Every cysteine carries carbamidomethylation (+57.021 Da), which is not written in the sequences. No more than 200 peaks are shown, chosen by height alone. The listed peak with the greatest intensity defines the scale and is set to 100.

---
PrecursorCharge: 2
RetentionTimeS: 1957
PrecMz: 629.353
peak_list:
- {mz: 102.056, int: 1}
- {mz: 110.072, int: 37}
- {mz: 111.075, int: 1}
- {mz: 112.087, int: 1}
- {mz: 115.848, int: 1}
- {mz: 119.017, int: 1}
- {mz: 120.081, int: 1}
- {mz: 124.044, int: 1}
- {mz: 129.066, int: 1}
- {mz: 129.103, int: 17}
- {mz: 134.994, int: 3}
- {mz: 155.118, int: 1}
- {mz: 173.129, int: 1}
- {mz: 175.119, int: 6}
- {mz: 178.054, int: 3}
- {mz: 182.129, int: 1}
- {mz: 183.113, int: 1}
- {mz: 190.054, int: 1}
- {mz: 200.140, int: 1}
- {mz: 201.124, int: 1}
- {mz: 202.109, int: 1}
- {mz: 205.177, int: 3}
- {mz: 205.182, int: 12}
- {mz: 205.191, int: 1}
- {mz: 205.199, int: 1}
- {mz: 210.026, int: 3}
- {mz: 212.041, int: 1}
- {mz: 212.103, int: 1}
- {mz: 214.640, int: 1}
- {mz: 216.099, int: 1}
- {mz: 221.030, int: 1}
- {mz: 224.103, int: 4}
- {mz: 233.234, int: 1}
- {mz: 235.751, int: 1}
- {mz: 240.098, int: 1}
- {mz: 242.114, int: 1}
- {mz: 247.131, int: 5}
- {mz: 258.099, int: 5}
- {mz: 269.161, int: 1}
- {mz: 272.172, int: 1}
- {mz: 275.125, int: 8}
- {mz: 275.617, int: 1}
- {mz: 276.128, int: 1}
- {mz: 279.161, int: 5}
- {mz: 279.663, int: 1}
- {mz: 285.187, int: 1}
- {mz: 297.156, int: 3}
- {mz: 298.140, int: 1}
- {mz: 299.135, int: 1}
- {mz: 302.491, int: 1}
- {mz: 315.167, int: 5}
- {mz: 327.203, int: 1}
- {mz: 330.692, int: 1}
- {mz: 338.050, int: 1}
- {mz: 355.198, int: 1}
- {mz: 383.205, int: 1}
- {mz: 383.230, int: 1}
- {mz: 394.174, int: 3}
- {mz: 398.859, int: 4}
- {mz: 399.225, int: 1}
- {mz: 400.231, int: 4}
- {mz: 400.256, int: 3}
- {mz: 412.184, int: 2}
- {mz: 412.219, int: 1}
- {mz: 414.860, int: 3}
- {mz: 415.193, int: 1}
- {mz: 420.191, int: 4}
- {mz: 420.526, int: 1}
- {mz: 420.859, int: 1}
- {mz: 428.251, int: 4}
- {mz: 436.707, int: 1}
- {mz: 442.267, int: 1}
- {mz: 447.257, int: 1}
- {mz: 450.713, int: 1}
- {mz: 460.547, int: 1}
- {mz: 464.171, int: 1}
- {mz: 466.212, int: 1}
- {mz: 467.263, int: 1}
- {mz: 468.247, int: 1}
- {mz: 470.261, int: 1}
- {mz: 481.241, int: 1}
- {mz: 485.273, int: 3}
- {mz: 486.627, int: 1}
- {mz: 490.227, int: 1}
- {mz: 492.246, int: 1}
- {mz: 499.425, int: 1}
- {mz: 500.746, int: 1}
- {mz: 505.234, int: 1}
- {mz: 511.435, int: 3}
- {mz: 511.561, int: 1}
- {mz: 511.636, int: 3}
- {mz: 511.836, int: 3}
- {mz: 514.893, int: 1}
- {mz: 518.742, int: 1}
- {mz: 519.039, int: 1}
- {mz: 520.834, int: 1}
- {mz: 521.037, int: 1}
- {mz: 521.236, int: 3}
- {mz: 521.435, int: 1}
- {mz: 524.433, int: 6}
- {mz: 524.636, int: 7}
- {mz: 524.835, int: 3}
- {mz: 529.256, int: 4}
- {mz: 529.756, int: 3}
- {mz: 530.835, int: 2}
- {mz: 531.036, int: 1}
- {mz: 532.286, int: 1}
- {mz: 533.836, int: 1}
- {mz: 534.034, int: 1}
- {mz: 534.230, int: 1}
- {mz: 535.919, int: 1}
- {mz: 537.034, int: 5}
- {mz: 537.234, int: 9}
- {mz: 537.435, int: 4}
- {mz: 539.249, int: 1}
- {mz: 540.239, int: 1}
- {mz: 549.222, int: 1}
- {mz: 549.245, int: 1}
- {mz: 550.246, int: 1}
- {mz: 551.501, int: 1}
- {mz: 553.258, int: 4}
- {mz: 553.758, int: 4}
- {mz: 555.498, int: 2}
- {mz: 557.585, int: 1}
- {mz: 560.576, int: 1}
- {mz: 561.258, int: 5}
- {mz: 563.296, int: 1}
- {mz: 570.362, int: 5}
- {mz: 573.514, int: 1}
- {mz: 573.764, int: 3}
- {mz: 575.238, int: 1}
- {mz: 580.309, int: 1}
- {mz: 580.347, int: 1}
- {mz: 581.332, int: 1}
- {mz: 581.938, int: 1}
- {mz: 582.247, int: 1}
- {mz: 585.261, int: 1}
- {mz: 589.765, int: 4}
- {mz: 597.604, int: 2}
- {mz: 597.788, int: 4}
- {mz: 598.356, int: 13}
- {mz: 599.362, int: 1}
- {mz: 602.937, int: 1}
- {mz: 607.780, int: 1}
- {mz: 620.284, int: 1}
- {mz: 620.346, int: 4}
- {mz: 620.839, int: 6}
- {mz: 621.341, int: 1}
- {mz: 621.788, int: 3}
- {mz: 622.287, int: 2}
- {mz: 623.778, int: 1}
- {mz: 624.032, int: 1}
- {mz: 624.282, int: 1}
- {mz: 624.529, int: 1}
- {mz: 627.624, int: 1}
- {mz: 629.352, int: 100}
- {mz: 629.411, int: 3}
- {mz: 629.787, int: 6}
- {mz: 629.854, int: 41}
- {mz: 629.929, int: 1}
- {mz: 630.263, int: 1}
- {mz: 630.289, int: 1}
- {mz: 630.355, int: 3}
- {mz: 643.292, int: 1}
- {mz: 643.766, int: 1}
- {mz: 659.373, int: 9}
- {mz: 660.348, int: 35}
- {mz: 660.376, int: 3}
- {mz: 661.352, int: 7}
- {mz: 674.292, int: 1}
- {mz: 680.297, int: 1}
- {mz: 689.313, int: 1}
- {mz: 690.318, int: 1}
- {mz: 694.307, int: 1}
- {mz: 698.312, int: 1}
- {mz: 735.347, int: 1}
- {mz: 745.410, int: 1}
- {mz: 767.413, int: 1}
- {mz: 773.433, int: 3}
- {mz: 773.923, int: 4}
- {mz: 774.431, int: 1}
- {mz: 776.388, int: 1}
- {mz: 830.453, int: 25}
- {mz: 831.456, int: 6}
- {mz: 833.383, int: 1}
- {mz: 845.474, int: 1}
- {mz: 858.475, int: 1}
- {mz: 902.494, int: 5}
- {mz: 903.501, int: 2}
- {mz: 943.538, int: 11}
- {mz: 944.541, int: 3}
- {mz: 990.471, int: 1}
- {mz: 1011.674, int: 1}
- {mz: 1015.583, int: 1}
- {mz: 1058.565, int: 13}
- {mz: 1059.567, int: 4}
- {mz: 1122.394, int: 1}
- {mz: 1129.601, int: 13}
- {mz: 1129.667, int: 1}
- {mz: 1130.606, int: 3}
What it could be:
#1 KADIGLPYPQR: almost certain
Modified residues: none
Chemical formula: C57H92N16O16
Calculated monoisotopic mass: 1256.6877 Da
Bond coverage: 9 of 10
Neutral mass: 1256.691 Da
Order taken from the database: P9-Q10
Fragment annotation:
112.09 → immonium R-NH3
175.12 → y1
182.13 → b2-H2O
183.11 → b2-NH3
200.14 → b2
297.16 → b3-H2O
298.14 → b3-NH3
315.17 → b3
383.21 → y3-NH3
399.23 → DIGL internal
400.23 → y3
400.26 → a4
428.25 → b4
467.26 → b5-H2O
468.25 → b5-NH3
485.27 → b5
563.30 → y4
570.36 → a6
580.35 → b6-H2O
581.33 → b6-NH3
598.36 → b6
599.36 → b6 iso1
620.35 → precursor-H2O^2
620.84 → precursor-NH3^2
621.34 → precursor-NH3^2 iso1
629.35 → precursor^2
629.85 → precursor^2 iso1
660.35 → y5
661.35 → y5 iso1
773.43 → y6
774.43 → y6 iso1
830.45 → y7
831.46 → y7 iso1
858.48 → b8
943.54 → y8
944.54 → y8 iso1
1058.57 → y9
1059.57 → y9 iso1
1129.60 → y10
1130.61 → y10 iso1

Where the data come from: The sample is from Homo sapiens. Recorded for this sample: strain: U2OS; material: cells; method: Q Exactive HF; fraction: F3. Peptides were produced with trypsin as the protease. Ion dissociation was performed by HCD.